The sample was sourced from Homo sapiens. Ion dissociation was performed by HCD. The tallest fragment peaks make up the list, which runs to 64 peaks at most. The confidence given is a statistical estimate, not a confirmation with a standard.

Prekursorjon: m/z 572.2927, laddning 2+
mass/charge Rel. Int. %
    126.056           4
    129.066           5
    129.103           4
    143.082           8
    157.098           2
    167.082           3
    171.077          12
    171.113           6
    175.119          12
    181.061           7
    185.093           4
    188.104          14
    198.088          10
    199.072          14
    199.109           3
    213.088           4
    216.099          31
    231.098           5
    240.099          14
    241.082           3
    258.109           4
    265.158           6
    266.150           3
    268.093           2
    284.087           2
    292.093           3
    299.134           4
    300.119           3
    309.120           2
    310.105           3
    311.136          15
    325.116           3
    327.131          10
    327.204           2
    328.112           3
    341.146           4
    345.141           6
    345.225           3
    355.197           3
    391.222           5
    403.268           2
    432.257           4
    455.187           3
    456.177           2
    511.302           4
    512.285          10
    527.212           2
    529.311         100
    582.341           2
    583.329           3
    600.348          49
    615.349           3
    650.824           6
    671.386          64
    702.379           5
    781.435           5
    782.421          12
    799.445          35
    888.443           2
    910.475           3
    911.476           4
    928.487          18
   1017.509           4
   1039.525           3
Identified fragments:
143.08  internal AA
157.10  internal PS-CO
167.08  internal PS-H2O
171.11  internal GL
175.12  y1
185.09  internal PS
188.10  a2
198.09  b2-H2O
199.07  b2-NH3
213.09  internal TE-H2O
216.10  b2
231.10  internal TE
240.10  internal EQ-H2O
258.11  internal EQ
265.16  y5++
327.13  b3-H2O
328.11  b3-NH3
345.14  b3
345.23  y3
355.20  internal PSGL
391.22  y8-H2O++
432.26  y4
455.19  b4-H2O
456.18  b4-NH3
511.30  y5-H2O
512.29  y5-NH3
527.21  b5-NH3
529.31  y5
582.34  y6-H2O
600.35  y6
671.39  y7
781.44  y8-H2O
782.42  y8-NH3
799.45  y8
910.48  y9-H2O
911.48  y9-H2O M+1
928.49  y9
Match: NTEQAAPSGLR [99%]
Modified residues: none; Formula: C46H78N16O18; Calculated monoisotopic mass: 1142.5680 Da; Mass error: +2.5 ppm; Bond coverage: 8 of 10; Measured neutral mass: 1142.571 Da